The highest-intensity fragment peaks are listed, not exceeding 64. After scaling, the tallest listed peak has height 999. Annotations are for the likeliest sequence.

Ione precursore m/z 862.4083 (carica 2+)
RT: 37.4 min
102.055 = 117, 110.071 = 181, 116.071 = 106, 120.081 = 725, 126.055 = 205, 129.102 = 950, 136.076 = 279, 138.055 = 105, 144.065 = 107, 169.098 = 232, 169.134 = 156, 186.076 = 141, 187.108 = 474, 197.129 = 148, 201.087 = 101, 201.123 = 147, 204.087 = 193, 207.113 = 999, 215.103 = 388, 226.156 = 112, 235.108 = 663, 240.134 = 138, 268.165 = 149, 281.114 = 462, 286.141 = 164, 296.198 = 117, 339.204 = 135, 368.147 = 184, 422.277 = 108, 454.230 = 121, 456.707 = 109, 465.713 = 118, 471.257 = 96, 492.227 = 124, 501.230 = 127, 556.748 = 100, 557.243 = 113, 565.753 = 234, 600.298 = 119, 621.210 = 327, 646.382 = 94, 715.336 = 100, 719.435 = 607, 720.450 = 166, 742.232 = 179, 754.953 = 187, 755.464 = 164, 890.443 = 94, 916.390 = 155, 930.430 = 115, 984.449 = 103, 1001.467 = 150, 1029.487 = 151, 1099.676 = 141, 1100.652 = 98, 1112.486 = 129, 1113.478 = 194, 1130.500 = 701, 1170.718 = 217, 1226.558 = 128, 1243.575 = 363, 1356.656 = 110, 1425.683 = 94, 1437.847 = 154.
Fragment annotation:
y2	281.114
y3	368.147
b2	215.103
b4	471.257
b5	600.298
b6	715.336
b8	930.430
b8(2+)	465.713
b9	1001.467
b9(2+)	501.230
b10	1130.500
b10(2+)	565.753
b11	1243.575
b12	1356.656
b4-NH3	454.230
b8-H2O(2+)	456.707
b9-H2O(2+)	492.227
b10-H2O	1112.486
b10-NH3	1113.478
b10-H2O(2+)	556.748
b10-NH3(2+)	557.243
b11-NH3	1226.558
b13-H2O	1425.683
a2	187.108
imm. E	102.055
imm. F	120.081
Possible peptides:
1. DVKQEDNTAELISFD: 99%
Monoisotopic mass: 1722.7948 Da
Explained intensity: 40%
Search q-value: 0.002
From protein: Hepatocyte growth factor-regulated tyrosine kinase substrate (LOC103509025, A0A3Q0ISM2)
Position in protein: 511-525
Precursor neutral mass: 1722.802 Da

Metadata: Sample species: Diaphorina citri. The peptides were not produced by a protease digestion step. For these measurements the instrument was Orbitrap Fusion Lumos.